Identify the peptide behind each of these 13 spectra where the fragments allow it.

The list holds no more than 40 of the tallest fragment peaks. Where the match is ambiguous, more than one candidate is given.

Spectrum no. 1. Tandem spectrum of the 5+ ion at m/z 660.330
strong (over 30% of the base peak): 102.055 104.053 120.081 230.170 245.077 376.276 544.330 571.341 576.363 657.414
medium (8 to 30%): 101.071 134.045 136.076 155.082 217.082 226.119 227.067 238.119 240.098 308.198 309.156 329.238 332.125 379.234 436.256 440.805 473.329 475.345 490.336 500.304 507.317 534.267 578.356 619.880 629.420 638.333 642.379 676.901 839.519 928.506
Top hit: none found

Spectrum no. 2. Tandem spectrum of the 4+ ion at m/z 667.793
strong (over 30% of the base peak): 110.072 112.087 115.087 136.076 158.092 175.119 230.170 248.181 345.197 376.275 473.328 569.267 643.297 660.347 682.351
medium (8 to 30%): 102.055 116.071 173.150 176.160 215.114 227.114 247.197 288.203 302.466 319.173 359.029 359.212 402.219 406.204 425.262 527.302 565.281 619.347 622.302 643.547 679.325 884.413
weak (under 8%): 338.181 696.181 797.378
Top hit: [+229.1629]-DGYGGS[+79.9663]RDSYSSSRSDLYSSGR (very low, 25%); else [+229.1629]-DGYGGSRDS[+79.9663]YSSSRSDLYSSGR (very low, 20%); else [+229.1629]-DGYGGSRDSYSSS[+79.9663]RSDLYSSGR (very low, 15%); else [+229.1629]-DGYGGSRDSYSS[+79.9663]SRSDLYSSGR (very low, 15%)
The peaks do not settle the modification site.
What each peak is, taking the likeliest candidate: 112.087: Imm-R-NH3; 136.076: Imm-Y; 158.092: y1-NH3; 175.119: y1; 215.114: y2-NH3; 230.170: tag ion; 319.173: y3; 345.197: b1; 402.219: b2; 406.204: y4; 565.281: b3; 569.267: y5; 622.302: b4; 643.297: prec-H3PO4++++; 643.547: prec-H3PO4++++ M+1; 679.325: b5; 682.351: y6; 797.378: y7; 884.413: y8

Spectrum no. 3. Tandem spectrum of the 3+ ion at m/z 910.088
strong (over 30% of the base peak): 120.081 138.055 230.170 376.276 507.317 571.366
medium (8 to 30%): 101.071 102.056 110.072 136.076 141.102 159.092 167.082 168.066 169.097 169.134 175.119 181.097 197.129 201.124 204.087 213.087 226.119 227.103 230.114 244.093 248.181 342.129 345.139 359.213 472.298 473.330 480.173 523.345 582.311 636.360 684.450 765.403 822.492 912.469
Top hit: [+229.1629]-ELVLS[+79.9663]S[+79.9663]PEDLTQDFEEMK[+229.1629] (medium, 75%); else [+229.1629]-ELVLSS[+79.9663]PEDLT[+79.9663]QDFEEMK[+229.1629] (very low, 15%); else [+229.1629]-ELVLS[+79.9663]SPEDLT[+79.9663]QDFEEMK[+229.1629] (very low, 5%)
The peaks do not settle the modification site.
Taxon: Homo sapiens
What each peak is, taking the likeliest candidate: 101.071: Imm-Q; 102.056: Imm-E; 120.081: Imm-F; 227.103: int PE; 230.114: int TQ; 230.170: tag ion; 244.093: int QD; 342.129: int PED; 345.139: int TQD; 359.213: b1; 376.276: y1; 472.298: b2; 507.317: y2; 571.366: b3; 636.360: y3; 684.450: b4; 765.403: y4; 912.469: y5

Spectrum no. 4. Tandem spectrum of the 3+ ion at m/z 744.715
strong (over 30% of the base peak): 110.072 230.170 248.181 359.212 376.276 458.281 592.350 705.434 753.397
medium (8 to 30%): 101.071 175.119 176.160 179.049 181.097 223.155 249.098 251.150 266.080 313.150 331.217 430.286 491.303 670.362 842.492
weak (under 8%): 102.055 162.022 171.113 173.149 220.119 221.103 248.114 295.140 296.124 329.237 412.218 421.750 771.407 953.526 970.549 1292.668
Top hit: [+229.1629]-EVPDT[+79.9663]PTNVQHLTDK[+229.1629] (low, 55%); else [+229.1629]-EVPDTPT[+79.9663]NVQHLTDK[+229.1629] (low, 40%)
The peaks do not settle the modification site.
Taxon: Homo sapiens
What each peak is, taking the likeliest candidate: 101.071: Imm-Q; 102.055: Imm-E; 110.072: Imm-H; 223.155: int HL-CO; 230.170: tag ion; 251.150: int HL; 295.140: int PTN-H2O; 313.150: int PTN; 331.217: a1; 359.212: b1; 376.276: y1; 412.218: int PTNV; 421.750: y5++; 430.286: a2; 458.281: b2; 491.303: y2; 592.350: y3; 670.362: b4; 705.434: y4; 753.397: b5-H3PO4; 842.492: y5; 953.526: y6-NH3; 970.549: y6; 1292.668: b10-H3PO4

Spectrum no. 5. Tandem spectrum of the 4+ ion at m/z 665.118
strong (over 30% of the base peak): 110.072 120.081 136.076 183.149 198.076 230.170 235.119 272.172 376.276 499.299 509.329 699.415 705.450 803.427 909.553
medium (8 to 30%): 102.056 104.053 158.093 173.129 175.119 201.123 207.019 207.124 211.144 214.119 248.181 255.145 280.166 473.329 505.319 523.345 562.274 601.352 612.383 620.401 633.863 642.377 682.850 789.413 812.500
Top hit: no reliable match

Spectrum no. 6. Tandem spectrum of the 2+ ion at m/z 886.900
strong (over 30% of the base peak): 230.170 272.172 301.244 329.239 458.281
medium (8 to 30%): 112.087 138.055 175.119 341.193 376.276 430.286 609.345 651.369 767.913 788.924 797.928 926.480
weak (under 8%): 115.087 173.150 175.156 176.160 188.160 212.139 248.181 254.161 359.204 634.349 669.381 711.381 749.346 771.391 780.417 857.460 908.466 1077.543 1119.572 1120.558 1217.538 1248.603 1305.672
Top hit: [+229.1629]-VEPSSQS[+79.9663]PGRS[+79.9663]PR (high, 98%)
Molecular formula: C64[13C]4H116N21[15N]O29P2 | Taxon: Homo sapiens | Order not shown by the fragments: P3-Q6, P8-S11
What each peak is: 112.087: Imm-R-NH3; 175.119: y1; 230.170: tag ion; 254.161: y2-H2O; 272.172: y2; 301.244: a1; 329.239: b1; 341.193: y3-H3PO4; 430.286: a2; 458.281: b2; 651.369: y6-H3PO4; 711.381: b5-H2O; 749.346: y6; 857.460: b6; 926.480: b7-H3PO4; 1217.538: y11-H3PO4

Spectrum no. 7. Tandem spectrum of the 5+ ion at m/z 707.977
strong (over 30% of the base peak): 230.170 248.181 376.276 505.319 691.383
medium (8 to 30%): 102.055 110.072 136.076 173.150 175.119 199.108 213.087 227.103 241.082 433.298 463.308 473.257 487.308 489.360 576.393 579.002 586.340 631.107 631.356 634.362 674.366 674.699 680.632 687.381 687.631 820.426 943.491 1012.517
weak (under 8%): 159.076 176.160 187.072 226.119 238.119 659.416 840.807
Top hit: no reliable match

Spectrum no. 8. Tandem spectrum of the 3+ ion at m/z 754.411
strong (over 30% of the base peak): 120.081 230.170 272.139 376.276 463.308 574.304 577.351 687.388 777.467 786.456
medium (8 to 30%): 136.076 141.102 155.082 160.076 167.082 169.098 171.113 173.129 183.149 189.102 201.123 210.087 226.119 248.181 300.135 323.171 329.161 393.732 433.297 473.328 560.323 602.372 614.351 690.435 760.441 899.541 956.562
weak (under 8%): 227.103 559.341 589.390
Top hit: [+229.1629]-TQDIVLGTS[+79.9663]FLSINSK[+229.1629] (medium, 75%); else [+229.1629]-TQDIVLGT[+79.9663]SFLSINSK[+229.1629] (very low, 20%)
The peaks do not settle the modification site.
Taxon: Homo sapiens
What each peak is, taking the likeliest candidate: 120.081: Imm-F; 171.113: int LG; 173.129: int LS-CO; 201.123: int LS; 230.170: tag ion; 376.276: y1; 463.308: y2; 559.341: y3-H2O; 560.323: y3-NH3; 574.304: b3; 577.351: y3; 687.388: b4; 690.435: y4; 760.441: y5-NH3; 777.467: y5; 786.456: b5; 899.541: b6; 956.562: b7

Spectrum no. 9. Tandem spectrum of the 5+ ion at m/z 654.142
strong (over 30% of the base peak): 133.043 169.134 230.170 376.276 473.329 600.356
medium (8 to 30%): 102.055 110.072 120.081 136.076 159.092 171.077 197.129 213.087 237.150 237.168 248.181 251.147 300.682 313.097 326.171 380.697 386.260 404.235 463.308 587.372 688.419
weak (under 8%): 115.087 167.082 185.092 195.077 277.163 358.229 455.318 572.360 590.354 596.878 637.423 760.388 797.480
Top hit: no reliable match

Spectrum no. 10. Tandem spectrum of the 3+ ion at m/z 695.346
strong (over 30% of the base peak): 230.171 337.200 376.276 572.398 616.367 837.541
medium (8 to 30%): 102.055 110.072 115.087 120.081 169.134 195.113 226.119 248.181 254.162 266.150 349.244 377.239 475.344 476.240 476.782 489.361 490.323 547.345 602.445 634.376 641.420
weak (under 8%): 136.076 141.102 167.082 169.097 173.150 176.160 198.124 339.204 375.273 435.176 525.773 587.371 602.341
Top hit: [+229.1629]-FIGS[+79.9663]PRT[+79.9663]PVS[+79.9663]PVK[+229.1629] selected as M+1 (high, 99%)
Molecular formula: C80[13C]8H148N19[15N]2O30P3 | Taxon: Homo sapiens | Order not shown by the fragments: S4-S10
What each peak is: 120.081: Imm-F; 230.171: tag ion; 254.162: int PR; 349.244: a1; 376.276: y1; 377.239: b1; 435.176: int PRT[+79.9663]; 475.344: y2; 490.323: b2; 525.773: b7-H3PO4++; 547.345: b3; 572.398: y3; 616.367: b4-H3PO4; 641.420: y4-H3PO4; 837.541: y6-H3PO4

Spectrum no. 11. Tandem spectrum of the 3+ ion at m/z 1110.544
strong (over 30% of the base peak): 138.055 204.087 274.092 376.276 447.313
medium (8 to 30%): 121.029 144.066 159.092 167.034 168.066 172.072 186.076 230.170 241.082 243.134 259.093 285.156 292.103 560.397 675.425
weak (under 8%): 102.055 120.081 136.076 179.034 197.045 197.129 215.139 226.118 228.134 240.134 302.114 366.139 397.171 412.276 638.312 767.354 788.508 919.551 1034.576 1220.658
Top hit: [+229.1629]-S[+79.9663]LQENEEEEIGNLELAWDMLDLAK[+229.1629] selected as M+2 (high, 98%)
Molecular formula: C136[13C]8H230N31[15N]2O52PS | Taxon: Homo sapiens | Order not shown by the fragments: L2-Q3, N5-A16
What each peak is: 102.055: Imm-E; 159.092: Imm-W; 172.072: int GN; 215.139: int EI-CO; 228.134: int NL; 230.170: tag ion; 241.082: int EE-H2O; 243.134: int EI; 259.093: int EE; 285.156: int IGN; 302.114: int WD; 376.276: y1; 397.171: b1; 412.276: b2-H3PO4; 447.313: y2; 560.397: y3; 638.312: b3; 675.425: y4; 767.354: b4; 788.508: y5; 919.551: y6; 1034.576: y7; 1220.658: y8

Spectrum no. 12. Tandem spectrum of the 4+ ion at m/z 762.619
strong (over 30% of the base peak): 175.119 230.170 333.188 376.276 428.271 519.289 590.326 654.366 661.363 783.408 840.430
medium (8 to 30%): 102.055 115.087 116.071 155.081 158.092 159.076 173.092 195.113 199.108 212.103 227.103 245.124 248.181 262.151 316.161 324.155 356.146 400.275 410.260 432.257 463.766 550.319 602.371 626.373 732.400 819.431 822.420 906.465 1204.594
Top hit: not identified

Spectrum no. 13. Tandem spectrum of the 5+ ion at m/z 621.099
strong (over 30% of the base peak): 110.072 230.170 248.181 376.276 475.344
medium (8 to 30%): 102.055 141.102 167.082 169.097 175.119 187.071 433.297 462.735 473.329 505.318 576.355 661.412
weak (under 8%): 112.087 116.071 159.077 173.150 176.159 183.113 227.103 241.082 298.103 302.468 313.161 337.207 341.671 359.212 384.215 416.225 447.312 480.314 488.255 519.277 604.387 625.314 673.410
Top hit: unknown

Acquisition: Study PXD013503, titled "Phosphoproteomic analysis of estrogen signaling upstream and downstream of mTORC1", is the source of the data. Organism: Homo sapiens. Acquisition instrument: Q Exactive.